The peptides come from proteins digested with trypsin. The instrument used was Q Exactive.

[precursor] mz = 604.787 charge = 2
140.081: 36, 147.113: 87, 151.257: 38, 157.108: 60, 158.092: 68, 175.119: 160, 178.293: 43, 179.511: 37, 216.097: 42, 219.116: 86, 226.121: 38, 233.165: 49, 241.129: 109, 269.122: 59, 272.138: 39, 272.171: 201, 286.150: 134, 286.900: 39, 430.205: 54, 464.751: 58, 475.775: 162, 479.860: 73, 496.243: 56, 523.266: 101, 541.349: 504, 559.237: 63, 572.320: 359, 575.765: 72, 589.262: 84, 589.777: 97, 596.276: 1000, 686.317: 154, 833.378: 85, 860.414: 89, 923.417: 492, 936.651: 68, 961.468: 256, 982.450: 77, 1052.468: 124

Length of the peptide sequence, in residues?
11 residues in total.

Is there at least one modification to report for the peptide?
Negative.

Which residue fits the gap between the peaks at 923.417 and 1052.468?
The spacing of 129.051 matches glutamate (E), whose residue mass is 129.043.

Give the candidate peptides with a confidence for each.
REPSSEFSGGR (confidence 99%)

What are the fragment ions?
157.108 = y1-H2O, 158.092 = y1-NH3, 175.119 = y1, 269.122 = b2-NH3, 272.138 = y3-NH3, 286.150 = b2, 523.266 = y5, 596.276 = precursor-NH3^2, 686.317 = b6, 833.378 = b7, 923.417 = y9, 1052.468 = y10